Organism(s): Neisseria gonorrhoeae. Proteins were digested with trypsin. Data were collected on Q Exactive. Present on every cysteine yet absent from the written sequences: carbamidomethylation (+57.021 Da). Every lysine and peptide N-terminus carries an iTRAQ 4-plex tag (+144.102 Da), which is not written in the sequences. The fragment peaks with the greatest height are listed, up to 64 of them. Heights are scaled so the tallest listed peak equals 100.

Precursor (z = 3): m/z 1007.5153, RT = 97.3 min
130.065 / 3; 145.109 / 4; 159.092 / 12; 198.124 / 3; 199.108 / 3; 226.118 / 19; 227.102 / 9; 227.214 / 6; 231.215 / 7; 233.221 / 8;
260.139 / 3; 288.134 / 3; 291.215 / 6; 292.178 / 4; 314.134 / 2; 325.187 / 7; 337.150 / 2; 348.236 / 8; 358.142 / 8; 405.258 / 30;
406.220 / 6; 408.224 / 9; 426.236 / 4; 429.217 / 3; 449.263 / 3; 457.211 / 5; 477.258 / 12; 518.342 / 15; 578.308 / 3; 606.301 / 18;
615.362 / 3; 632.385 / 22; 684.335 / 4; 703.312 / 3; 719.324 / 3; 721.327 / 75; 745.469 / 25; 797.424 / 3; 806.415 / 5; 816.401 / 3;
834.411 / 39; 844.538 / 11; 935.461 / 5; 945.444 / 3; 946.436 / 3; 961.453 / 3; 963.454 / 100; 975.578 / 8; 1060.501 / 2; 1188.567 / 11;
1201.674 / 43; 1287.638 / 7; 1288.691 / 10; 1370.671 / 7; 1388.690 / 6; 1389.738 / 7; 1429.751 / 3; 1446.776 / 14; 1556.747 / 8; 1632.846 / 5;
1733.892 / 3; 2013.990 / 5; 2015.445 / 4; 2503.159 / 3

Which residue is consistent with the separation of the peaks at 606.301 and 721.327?
Delta = 115.026; match: aspartate (D) (residue mass 115.027).

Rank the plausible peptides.
FNAEDIEPQVTWGTSPEMVLNIGGK
Certainty: near certain, 99%
Next best: nothing close

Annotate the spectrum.
  145.109 cleaved tag
  159.092 imm(W)
  198.124 int(PQ-CO)
  199.108 int(EP-CO)
  226.118 int(PQ)
  227.102 int(EP)
  260.139 int(TW-CO)
  288.134 int(TW)
  291.215 y(1)
  292.178 b(1)
  314.134 int(SPE)
  325.187 int(PQV)
  348.236 y(2)
  358.142 int(PEM)
  405.258 y(3)
  406.220 b(2)
  426.236 int(PQVT)
  449.263 a(3)
  457.211 int(PEMV)
  477.258 b(3)
  518.342 y(4)
  578.308 a(4)
  606.301 b(4)
  615.362 y(5)-NH3
  632.385 y(5)
  684.335 int(PEMVLN)
  703.312 b(5)-H2O
  721.327 b(5)
  745.469 y(6)
  806.415 a(6)
  816.401 b(6)-H2O
  834.411 b(6)
  844.538 y(7)
  935.461 a(7)
  945.444 b(7)-H2O
  946.436 b(7)-NH3
  963.454 b(7)
  975.578 y(8)
  1060.501 b(8)
  1188.567 b(9)
  1201.674 y(10)
  1287.638 b(10)
  1370.671 b(11)-H2O
  1388.690 b(11)
  1429.751 y(13)-NH3
  1446.776 y(13)
  1556.747 b(12)-H2O
  1632.846 y(14)
  1733.892 y(15)

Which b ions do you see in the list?
b1, b2, b3, b4, b5, b6, b7, b8, b9, b10 and b11.

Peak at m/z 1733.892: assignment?
Ion y(15) is the peak at m/z 1733.892: the last 15 residues (TWGTSPEMVLNIGGK), charge 1+.